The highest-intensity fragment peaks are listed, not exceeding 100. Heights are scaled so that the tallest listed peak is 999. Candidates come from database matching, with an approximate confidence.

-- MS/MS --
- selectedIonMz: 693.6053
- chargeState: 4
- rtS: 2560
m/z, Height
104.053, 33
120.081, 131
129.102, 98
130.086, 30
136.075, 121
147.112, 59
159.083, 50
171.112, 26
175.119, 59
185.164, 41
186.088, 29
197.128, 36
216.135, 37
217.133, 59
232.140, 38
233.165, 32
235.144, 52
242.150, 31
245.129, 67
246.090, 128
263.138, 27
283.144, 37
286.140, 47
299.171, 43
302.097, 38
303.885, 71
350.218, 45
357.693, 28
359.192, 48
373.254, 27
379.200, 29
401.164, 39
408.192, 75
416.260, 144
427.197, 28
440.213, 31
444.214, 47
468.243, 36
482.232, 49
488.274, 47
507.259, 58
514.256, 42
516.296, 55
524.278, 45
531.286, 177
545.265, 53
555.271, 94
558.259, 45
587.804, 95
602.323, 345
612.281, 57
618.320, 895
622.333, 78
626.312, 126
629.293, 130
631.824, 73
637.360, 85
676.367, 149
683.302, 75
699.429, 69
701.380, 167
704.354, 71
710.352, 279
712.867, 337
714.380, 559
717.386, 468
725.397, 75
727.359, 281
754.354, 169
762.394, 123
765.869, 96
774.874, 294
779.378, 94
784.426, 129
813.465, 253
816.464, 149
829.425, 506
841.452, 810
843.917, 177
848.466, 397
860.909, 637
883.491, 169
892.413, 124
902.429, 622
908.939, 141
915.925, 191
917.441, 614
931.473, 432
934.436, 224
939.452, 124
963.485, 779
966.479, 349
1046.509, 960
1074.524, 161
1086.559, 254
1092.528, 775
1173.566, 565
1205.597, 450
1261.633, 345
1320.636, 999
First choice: LVHSSLGFPFYVYSKDDVVSDQIR
Conf.: confident
Close rivals: none in contention
PTMs: none
Chemical formula: C128H191N31O38
Monoisotopic mass: 2770.3966 Da
Matched intensity: 42%
Backbone bonds with an ion: 18 of 23
Protein: Methyltransferase FkbM domain-containing protein (PPAR00522_LOCUS21327, A0A7S0VJY9)
Position in protein: 139-162
Neutral mass: 2770.392 Da
Order taken from the database: L1-H3, G7-F8, Q22-I23
Annotated peaks:
175.119 y1
416.260 y3
531.286 y4
618.320 y5
717.386 y6
359.192 y6++
816.464 y7
931.473 y8
1046.509 y9
587.804 y10++
1261.633 y11
712.867 y12++
762.394 y13++
843.917 y14++
917.441 y15++
350.218 b3
524.278 b5
637.360 b6
841.452 b8
514.256 y4-NH3
704.354 y12-NH3++
908.939 y15-NH3++
1320.636 y23-H2O++
676.367 b7-H2O
185.164 a2
171.112 internal LG
216.135 internal SK
217.133 internal FP-CO
235.144 internal YV-CO
242.150 internal QI
245.129 internal FP
263.138 internal YV
408.192 internal PFY
507.259 internal PFYV
120.081 imm(F)
136.075 imm(Y)

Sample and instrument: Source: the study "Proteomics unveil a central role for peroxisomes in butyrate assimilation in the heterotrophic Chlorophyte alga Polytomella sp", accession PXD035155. The sample is from Polytomella sp. SAG 198.80. The peptides result from digestion with trypsin. Acquisition was done on Q Exactive HF.